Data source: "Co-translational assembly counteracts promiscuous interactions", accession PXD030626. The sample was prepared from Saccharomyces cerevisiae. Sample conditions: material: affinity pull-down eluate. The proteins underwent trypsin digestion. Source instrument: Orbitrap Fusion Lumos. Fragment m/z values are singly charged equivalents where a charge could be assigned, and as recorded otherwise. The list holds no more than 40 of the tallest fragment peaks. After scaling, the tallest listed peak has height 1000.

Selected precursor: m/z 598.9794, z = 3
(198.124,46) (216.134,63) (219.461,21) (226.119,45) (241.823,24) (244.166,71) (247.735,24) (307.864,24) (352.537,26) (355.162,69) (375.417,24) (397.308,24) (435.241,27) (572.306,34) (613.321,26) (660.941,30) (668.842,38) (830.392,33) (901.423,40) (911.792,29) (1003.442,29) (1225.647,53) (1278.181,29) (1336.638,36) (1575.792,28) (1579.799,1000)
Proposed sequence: SKPQEPVKAEEAEQPK (prob. 90%)
Mods: none; Chemical formula: C77H127N21O28; Theoretical neutral mass: 1793.9159 Da; Precursor mass error: +0.2 ppm; Backbone bonds with an ion: 6 of 15; Protein: Actin-binding protein (ABP1, P15891); Observed mass: 1793.916 Da; Specificity: one end was not made by the enzyme; Stretches of unproven order: S1-K2, P3-E5, P6-K8, A12-Q14, P15-K16
Ions assigned:
(198.124,46)(b(2)-H2O) (216.134,63)(b(2)) (219.461,21)(unknown) (226.119,45)(PQ internal) (241.823,24)(unknown) (244.166,71)(y(2)) (247.735,24)(unknown) (307.864,24)(unknown) (352.537,26)(unknown) (355.162,69)(PQE internal) (375.417,24)(unknown) (397.308,24)(unknown) (435.241,27)(unknown) (572.306,34)(y(5)) (613.321,26)(y(11)++) (660.941,30)(unknown) (668.842,38)(y(12)-H2O++) (830.392,33)(y(7)) (901.423,40)(y(8)) (911.792,29)(unknown) (1003.442,29)(unknown) (1225.647,53)(y(11)) (1278.181,29)(unknown) (1336.638,36)(unknown) (1575.792,28)(unknown) (1579.799,1000)(y(14))